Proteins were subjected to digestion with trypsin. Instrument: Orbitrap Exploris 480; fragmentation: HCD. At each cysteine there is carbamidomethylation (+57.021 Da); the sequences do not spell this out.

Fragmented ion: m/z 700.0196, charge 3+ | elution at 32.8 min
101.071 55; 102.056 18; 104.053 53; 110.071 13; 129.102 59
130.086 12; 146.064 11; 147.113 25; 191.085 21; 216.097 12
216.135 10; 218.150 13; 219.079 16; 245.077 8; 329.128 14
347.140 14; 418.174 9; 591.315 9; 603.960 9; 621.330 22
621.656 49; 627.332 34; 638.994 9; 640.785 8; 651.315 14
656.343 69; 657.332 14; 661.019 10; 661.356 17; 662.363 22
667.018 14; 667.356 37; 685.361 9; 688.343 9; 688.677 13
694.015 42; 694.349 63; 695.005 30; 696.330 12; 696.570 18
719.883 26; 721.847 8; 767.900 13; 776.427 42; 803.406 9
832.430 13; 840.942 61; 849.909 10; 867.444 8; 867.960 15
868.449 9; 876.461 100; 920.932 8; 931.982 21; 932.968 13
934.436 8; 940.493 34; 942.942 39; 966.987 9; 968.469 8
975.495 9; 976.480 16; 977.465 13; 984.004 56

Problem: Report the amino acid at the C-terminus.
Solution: The residue is lysine (K).

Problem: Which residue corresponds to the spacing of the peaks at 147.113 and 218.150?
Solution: The two peaks differ by 71.037; this matches alanine (A), residue mass 71.037.

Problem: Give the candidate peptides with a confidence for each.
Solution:
1. MSQAELDKQAARQHNTAAK | confident

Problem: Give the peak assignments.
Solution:
876.461 → y16^2
656.343 → y18^3
694.349 → precursor-17^3
840.942 → y15^2
129.102 → y1-18
984.004 → y18^2
101.071 → imm. Q
104.053 → imm. M
694.015 → precursor-18^3
776.427 → y14^2
627.332 → y17^3
940.493 → y17^2
719.883 → y13^2
147.113 → y1
662.363 → y12^2
931.982 → y17-17^2
191.085 → a2
102.056 → imm. E
219.079 → b2
976.480 → b18^2
867.960 → y16-17^2
347.140 → b3
329.128 → b3-18
110.071 → imm. H
218.150 → y2
767.900 → y14-17^2
832.430 → y15-17^2
216.097 → internal SQ
130.086 → y1-17
975.495 → y18-17^2
418.174 → b4
867.444 → y16-18^2